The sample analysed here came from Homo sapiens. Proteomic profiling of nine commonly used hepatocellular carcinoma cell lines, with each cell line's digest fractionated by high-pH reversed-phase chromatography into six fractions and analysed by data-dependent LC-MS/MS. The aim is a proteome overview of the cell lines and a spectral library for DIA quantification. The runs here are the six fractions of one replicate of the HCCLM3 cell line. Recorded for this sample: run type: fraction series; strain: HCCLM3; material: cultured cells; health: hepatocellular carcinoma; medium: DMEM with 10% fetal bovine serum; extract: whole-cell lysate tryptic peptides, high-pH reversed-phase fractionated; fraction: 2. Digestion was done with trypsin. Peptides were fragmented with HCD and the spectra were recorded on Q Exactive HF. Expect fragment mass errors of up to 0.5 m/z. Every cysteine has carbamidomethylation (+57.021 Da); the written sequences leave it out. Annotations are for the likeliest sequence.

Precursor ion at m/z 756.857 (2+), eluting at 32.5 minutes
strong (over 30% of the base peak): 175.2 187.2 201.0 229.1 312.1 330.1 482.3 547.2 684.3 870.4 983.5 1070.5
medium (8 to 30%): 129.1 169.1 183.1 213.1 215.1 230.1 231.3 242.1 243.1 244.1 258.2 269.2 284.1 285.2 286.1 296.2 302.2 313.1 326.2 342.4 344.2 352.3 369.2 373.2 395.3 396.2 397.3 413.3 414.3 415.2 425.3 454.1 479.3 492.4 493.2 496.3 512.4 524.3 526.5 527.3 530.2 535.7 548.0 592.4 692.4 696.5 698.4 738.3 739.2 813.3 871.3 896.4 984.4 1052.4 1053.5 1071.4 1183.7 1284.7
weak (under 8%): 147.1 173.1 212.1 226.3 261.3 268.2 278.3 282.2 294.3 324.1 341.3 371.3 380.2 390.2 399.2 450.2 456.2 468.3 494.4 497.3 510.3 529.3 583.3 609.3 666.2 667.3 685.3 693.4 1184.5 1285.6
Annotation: 175.2 -> y1 +R; 450.2 -> y3 +CD; 547.2 -> y4 +P; 684.3 -> y5 +H; 813.3 -> y6 +E; 870.4 -> y7 +G; 983.5 -> y8 +L; 492.4 -> y8^2; 1070.5 -> y9 +S; 535.7 -> y9^2; 1183.7 -> y10 +I; 592.4 -> y10^2; 1284.7 -> y11 +T; 229.1 -> b2 +VE; 330.1 -> b3 +T; 529.3 -> y4-H2O; 666.2 -> y5-H2O; 667.3 -> y5-NH3; 1052.4 -> y9-H2O; 583.3 -> y10-H2O^2; 212.1 -> b2-NH3; 312.1 -> b3-H2O; 425.3 -> b4-H2O; 512.4 -> b5-H2O; 201.0 -> a2; 302.2 -> a3; 530.2 -> b5 or y4-NH3; 685.3 -> y5 M+1; 871.3 -> y7 M+1; 984.4 -> y8 M+1; 1071.4 -> y9 M+1; 1184.5 -> y10 M+1; 1285.6 -> y11 M+1
Best hit: VETISLGEHPCDR
Chance of being right: 99%
Other contenders: -
Mods: only the fixed ones
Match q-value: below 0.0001
Precursor neutral mass: 1511.699 Da
Residues whose order the peaks leave open: V1-E2, C11-D12